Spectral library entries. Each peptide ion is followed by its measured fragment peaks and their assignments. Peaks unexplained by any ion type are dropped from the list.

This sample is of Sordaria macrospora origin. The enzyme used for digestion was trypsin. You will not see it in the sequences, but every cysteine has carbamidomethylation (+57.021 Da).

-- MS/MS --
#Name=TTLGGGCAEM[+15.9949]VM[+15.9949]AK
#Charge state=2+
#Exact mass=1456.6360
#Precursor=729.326
Peak	m/e	Abund	label
1	129.102	35	y1-H2O
2	130.086	244	y1-NH3
3	133.043	38	C(cam) immonium
4	147.113	115	y1
5	171.112	48	int(LG)
6	175.107	308	a2
7	185.092	548	b2-H2O
8	187.144	138	int(TL-CO)
9	203.102	531	b2
10	215.138	28	int(TL)
11	218.150	151	y2
12	275.081	29	int(GGC)
13	285.153	26	int(LGGG)
14	298.175	418	b3-H2O
15	301.184	33	y3-CH4SO
16	329.180	37	int(TLGG)
17	332.100	45	int(GGGC)
18	365.185	250	y3
19	400.255	28	y4-CH4SO
20	412.219	27	b5-H2O
21	464.254	135	y4
22	469.240	33	b6-H2O
23	547.287	122	y5-CH4SO
24	571.736	37	y11^2+
25	596.279	48	y12-CH4SO^2+
26	611.287	209	y5
27	628.277	42	y12^2+
28	676.329	151	y6-CH4SO
29	740.332	337	y6
30	747.371	205	y7-CH4SO
31	811.372	388	y7
32	964.420	174	y9-CH4SO
33	971.393	177	y8
34	1021.439	379	y10-CH4SO
35	1028.412	196	y9
36	1078.463	974	y11-CH4SO
37	1085.438	310	y10
38	1142.463	999	y11
39	1255.532	144	y12
Certainty: 99%

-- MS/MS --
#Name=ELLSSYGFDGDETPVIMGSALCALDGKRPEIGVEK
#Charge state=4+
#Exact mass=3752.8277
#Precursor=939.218
Peak	m/e	Abund	label
1	310.211	88	int(PVI)
2	320.123	24	int(GFD)
3	338.206	68	b3-H2O
4	356.219	48	b3
5	425.240	38	b4-H2O
6	432.244	30	y4
7	443.249	24	b4
8	483.190	22	int(YGFD)
9	512.269	24	b5-H2O
10	657.342	50	y6-NH3
11	675.330	40	b6-H2O
12	732.356	21	b7-H2O
13	771.434	46	y7
14	927.514	30	y8
15	1112.643	290	y10
16	1122.092	21	y21^2+
17	1170.641	171	y22^2+
18	1227.662	35	y11
19	1396.586	105	b13-H2O
20	1414.610	68	b13
21	1571.810	150	y14
22	1610.696	39	b15
23	1684.908	91	y15
24	1755.919	63	y16
25	1842.969	161	y17
26	1881.977	72	y18-H2O
27	1899.991	999	y18
28	2013.003	81	y19-H2O
29	2031.033	917	y19
30	2126.101	32	y20-H2O
31	2144.122	692	y20
32	2243.197	133	y21
33	2322.214	87	y22-H2O
34	2340.243	944	y22
35	2441.293	176	y23
36	2570.302	60	y24
37	2857.369	87	y27
Certainty: 99%

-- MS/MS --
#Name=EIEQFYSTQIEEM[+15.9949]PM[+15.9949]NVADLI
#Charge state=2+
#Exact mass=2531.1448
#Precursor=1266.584
Peak	m/e	Abund	label
1	215.139	59	a2
2	225.124	65	b2-H2O
3	229.118	55	int(DL)
4	240.098	167	int(EQ-H2O)
5	243.134	152	b2
6	245.096	166	int(M[+15.9949]P)
7	245.184	151	y2
8	258.108	294	int(EQ)
9	354.165	113	b3-H2O
10	359.137	399	int(PM[+15.9949]N)
11	371.192	144	int(IEQ)
12	372.179	45	b3
13	387.166	160	int(EQF-H2O)
14	405.174	54	int(EQF)
15	406.126	53	int(EEM[+15.9949])
16	439.200	48	int(QFY)
17	458.205	592	int(PM[+15.9949]NV)
18	482.226	205	b4-H2O
19	500.233	239	b4
20	529.245	143	int(PM[+15.9949]NVA)
21	629.295	292	b5-H2O
22	630.289	154	b5-NH3
23	644.269	999	int(PM[+15.9949]NVAD)
24	647.308	470	b5
25	810.360	319	b6
26	824.443	81	y8-CH4SO
27	879.383	63	b7-H2O
28	888.454	969	y8
29	980.427	91	b8-H2O
30	981.410	55	b8-NH3
31	998.432	74	b8
32	1035.483	83	y9
33	1108.500	53	b9-H2O
34	1126.499	145	b9
35	1239.569	77	b10
36	1240.583	95	b10 isotope
37	1293.572	77	y11
Certainty: 99%